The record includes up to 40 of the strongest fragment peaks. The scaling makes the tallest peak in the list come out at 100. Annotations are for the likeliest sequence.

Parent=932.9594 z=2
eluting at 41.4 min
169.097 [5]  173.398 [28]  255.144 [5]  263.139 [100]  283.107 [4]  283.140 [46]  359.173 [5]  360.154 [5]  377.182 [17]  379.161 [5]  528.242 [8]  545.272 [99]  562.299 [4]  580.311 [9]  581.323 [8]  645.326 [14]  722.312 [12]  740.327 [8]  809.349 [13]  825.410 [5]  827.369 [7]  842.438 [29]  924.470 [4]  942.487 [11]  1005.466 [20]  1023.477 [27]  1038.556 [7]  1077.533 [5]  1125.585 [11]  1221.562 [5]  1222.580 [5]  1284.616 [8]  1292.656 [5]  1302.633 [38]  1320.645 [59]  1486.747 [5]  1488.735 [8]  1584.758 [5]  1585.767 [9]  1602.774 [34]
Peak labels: y2 (263.139), y3 (377.182), y5 (545.272), y8 (842.438), y10 (1038.556), y11 (1125.585), y14 (1486.747), b4 (379.161), b7 (740.327), b8 (827.369), b10 (1023.477), b12 (1221.562), b13 (1320.645), b15 (1488.735), b16 (1602.774), y3-H2O (359.173), y3-NH3 (360.154), y5-NH3 (528.242), y8-NH3 (825.410), y9-NH3 (924.470), b7-H2O (722.312), b8-H2O (809.349), b10-H2O (1005.466), b13-H2O (1302.633), b16-H2O (1584.758), b16-NH3 (1585.767), a13 (1292.656), internal PA (169.097), internal PAN (283.140), internal PTVPAN (580.311), internal PTYSPV (645.326)
Hits:
- GYGTPTYSPVPTVPANPF (confidence 90%)
Molecular formula: C88H125N19O26 | Theoretical neutral mass: 1863.9043 Da | Precursor error: -0.0 ppm | Share of listed intensity explained: 89% | Backbone bonds with an ion: 8 of 17 | Species: Ferrimicrobium acidiphilum | Specificity: one end was not made by the enzyme | Residues whose order the peaks leave open: G1-T4, P5-Y7, P9-V10, P11-T12, P14-A15, P17-F18

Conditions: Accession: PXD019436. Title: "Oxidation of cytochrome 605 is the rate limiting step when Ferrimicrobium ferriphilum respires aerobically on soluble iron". Species of origin: Ferrimicrobium acidiphilum DSM 19497. Sample conditions: run type: fraction series; strain: DSM 19497; material: cells; fraction: basic reverse phase fraction 11. Enzyme: trypsin. Run on Orbitrap Fusion, fragmented with HCD.